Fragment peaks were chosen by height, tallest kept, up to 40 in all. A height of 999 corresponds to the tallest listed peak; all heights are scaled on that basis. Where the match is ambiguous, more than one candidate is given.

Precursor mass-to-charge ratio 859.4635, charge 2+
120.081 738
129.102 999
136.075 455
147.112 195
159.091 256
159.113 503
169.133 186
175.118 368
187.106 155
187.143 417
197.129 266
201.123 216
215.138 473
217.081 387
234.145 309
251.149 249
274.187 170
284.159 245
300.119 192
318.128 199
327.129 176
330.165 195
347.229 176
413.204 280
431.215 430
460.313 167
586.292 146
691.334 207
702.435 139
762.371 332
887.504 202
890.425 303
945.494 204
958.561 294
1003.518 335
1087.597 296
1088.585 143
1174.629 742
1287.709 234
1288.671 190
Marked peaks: 129.10: y1-H2O | 147.11: y1 | 187.14: a2 | 197.13: b2-H2O | 215.14: b2 | 234.15: y2 | 284.16: b3-H2O | 300.12: int TSE-H2O | 318.13: int TSE | 330.17: int SEL | 347.23: y3 | 413.20: b4-H2O | 431.22: b4 | 460.31: y4 | 702.44: y6 | 958.56: y9 | 1087.60: y10 | 1174.63: y11 | 1287.71: y12
Putative IDs: {"ITSELSEANALELLSK": "firm, 99%"}
Modifications: none | Molecular formula: C74H128N18O28 | Cleavages seen: 10 of 15 | Species: Homo sapiens | Precursor neutral mass: 1716.912 Da | Order not fixed by the main ion series: I1-T2, S3-E4, A8-A10, L11-E12
Looks chimeric with: LASETEDNDNSLGDILQASDNLSR (3+, m/z 859.74): 175.12: y1 | 691.33: y6 | 762.37: y7 | 890.43: y8 | 1003.52: y9

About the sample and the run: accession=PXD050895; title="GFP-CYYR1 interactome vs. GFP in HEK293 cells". The origin of the sample is Homo sapiens. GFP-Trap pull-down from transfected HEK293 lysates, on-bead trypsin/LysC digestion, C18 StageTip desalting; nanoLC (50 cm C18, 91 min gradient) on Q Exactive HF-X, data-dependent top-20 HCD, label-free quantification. Recorded for this sample: strain: HEK293; material: cell lysate; extract: GFP-Trap affinity pull-down. Cleaved with trypsin. Instrument = Q Exactive HF-X; fragmentation = HCD.